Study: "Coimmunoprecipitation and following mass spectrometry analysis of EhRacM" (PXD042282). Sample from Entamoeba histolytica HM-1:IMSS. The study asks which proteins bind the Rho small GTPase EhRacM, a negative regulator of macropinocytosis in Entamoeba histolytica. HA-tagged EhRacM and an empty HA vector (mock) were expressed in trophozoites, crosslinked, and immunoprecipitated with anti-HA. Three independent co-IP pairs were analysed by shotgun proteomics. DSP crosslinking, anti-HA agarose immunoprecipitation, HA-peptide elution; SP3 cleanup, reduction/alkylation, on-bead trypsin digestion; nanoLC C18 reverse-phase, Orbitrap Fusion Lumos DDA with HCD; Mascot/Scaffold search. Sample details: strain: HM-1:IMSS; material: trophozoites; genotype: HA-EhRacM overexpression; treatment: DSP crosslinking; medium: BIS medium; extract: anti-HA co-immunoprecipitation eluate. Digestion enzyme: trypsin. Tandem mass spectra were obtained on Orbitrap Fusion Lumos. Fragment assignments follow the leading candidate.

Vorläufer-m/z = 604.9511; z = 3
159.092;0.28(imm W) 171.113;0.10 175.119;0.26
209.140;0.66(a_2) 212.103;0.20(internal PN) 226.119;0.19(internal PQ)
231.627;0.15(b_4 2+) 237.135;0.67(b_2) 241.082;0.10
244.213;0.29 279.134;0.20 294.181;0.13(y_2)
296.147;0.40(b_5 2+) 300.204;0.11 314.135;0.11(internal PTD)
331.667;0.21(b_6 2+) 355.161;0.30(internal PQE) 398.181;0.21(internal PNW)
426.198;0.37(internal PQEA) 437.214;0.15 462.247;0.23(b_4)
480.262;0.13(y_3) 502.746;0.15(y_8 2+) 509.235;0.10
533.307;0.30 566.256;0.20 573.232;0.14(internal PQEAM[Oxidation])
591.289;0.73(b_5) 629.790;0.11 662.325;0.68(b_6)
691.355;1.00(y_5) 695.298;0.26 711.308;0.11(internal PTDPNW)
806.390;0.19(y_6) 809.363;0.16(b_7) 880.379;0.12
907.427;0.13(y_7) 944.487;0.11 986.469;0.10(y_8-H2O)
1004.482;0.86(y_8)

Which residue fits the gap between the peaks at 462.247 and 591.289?
Subtraction gives 129.042, which matches the residue mass of glutamate (E) (129.043).

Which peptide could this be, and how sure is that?
HVPQEAM[Oxidation]PTDPNWFK
P(correct): 0.99
Not ruled out: n/a